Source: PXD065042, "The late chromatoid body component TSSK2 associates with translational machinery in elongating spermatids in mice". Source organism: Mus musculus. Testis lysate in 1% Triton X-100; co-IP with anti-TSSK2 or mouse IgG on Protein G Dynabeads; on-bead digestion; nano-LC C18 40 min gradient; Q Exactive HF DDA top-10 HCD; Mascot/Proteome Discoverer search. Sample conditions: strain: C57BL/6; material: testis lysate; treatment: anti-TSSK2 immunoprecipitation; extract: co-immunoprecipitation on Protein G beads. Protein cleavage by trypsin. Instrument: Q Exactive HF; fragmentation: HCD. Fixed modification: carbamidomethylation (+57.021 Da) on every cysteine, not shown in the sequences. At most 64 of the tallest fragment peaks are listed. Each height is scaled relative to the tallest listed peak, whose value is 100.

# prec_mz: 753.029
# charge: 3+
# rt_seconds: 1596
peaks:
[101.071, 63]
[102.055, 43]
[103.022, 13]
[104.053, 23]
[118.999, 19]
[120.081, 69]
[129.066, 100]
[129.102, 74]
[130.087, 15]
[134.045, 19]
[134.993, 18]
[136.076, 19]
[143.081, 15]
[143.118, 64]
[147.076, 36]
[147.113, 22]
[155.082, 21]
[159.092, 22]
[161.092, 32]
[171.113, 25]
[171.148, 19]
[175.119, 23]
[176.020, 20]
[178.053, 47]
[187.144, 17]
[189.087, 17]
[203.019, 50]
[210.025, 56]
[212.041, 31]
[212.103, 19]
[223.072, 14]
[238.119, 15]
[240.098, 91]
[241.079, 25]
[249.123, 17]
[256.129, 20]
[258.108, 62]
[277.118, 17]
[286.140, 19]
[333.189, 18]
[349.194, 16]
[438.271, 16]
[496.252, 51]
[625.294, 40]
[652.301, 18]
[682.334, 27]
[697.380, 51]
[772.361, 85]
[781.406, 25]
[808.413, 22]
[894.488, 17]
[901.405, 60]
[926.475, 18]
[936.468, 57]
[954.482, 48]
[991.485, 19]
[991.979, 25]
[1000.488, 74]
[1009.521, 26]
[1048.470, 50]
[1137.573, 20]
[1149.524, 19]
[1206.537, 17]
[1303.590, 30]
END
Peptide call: EQPPRFAQPGTFEFEYASR
Confidence: confident
Other contenders: n/a
Intensity explained: 55%
Bond coverage: 11 of 18
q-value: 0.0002
Taxon: Mus musculus
Neutral mass: 2256.065 Da
Peak labels:
* 175.119 = y1 +R
* 333.189 = y3 +AS
* 496.252 = y4 +Y
* 625.294 = y5 +E
* 772.361 = y6 +F
* 901.405 = y7 +E
* 1048.470 = y8 +F
* 1149.524 = y9 +T
* 1206.537 = y10 +G
* 1303.590 = y11 +P
* 652.301 = y11²⁺
* 1000.488 = y17²⁺
* 258.108 = b2 +EQ
* 954.482 = b8
* 991.485 = y17-H2O²⁺
* 991.979 = y17-NH3²⁺
* 240.098 = b2-H2O
* 241.079 = b2-NH3
* 808.413 = b7-H2O
* 936.468 = b8-H2O
* 102.055 = a1
* 155.082 = int PG
* 238.119 = int PGT-H2O
* 249.123 = int TF
* 256.129 = int PGT
* 277.118 = int FE
* 697.380 = int PPRFAQ
* 101.071 = immonium Q
* 120.081 = immonium F
* 136.076 = immonium Y